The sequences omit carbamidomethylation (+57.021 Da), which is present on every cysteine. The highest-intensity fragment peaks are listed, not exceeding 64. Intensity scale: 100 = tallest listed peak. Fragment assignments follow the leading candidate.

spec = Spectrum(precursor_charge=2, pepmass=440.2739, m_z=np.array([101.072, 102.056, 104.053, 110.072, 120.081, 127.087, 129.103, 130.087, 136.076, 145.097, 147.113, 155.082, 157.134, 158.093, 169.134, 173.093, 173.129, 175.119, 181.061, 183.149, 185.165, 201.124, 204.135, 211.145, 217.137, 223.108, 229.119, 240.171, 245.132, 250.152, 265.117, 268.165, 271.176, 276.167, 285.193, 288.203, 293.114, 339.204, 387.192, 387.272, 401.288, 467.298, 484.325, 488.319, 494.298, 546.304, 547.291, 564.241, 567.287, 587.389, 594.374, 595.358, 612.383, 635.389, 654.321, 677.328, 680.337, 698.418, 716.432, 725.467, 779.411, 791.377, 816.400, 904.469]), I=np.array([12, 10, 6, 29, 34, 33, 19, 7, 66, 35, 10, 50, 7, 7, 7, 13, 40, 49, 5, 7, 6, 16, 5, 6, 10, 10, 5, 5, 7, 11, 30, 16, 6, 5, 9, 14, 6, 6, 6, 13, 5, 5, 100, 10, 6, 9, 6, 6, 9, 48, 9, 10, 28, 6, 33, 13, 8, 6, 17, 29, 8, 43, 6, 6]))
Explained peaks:
y1: 175.119
y3: 387.272
y4: 484.325
y5: 612.383
y6: 725.467
b2: 155.082
b3: 268.165
y1-NH3: 158.093
y4-NH3: 467.298
y5-NH3: 595.358
a2: 127.087
a3: 240.171
int. PLQ: 339.204
immonium Q: 101.072
Best hit: GPLQPLVR 0.95
Modifications: none
Molecular formula: C40H70N12O10
Intensity explained: 34%
Bonds covered: 5 of 7
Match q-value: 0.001
Source protein: DNA-directed RNA polymerase subunit beta (Tb04.30O21.140, Q583H5)

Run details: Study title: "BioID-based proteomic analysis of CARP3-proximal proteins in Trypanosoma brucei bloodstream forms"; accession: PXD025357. Sampled organism(s): Trypanosoma brucei. Experimental condition: material: cells; time: bloodstream form. Digestion of the proteins employed trypsin. What were the spectra measured on? Q Exactive. These are deconvoluted peaks, so an ion of higher charge, the precursor included, can appear at its 1+ m/z.